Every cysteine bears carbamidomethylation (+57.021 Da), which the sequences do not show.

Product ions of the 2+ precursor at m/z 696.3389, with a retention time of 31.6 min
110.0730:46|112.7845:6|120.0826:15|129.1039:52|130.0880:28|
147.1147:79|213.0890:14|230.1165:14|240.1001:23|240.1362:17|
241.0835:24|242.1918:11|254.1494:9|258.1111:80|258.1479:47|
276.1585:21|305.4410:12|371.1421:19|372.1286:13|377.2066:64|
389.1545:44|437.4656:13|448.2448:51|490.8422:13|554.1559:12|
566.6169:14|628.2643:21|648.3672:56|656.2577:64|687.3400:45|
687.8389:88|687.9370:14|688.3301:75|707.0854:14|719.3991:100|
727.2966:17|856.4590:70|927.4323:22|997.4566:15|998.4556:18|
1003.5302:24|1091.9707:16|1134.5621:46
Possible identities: {"QEMFHATVATEK": "confident, 99%"}
Modified residues: none | Formula: C60H94N16O20S | Precursor error: +5.8 ppm | Bond coverage: 9 of 11 | Stretches of unproven order: Q1-E2, T7-V8
Peak annotations:
147.1147,y1
276.1585,y2
377.2066,y3
448.2448,y4
648.3672,y6
719.3991,y7
856.4590,y8
1003.5302,y9
1134.5621,y10
258.1111,b2
389.1545,b3
129.1039,y1-H2O
130.0880,y1-NH3
258.1479,y2-H2O
240.1001,b2-H2O
241.0835,b2-NH3
371.1421,b3-H2O
372.1286,b3-NH3
656.2577,b5-NH3
727.2966,b6-NH3
997.4566,b9-H2O
998.4556,b9-NH3
230.1165,a2
687.3400,prec-H2O++
687.8389,prec-NH3++
110.0730,Imm-H
120.0826,Imm-F

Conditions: This sample is of Homo sapiens origin. Digestion enzyme: trypsin. Fragmentation was carried out by HCD.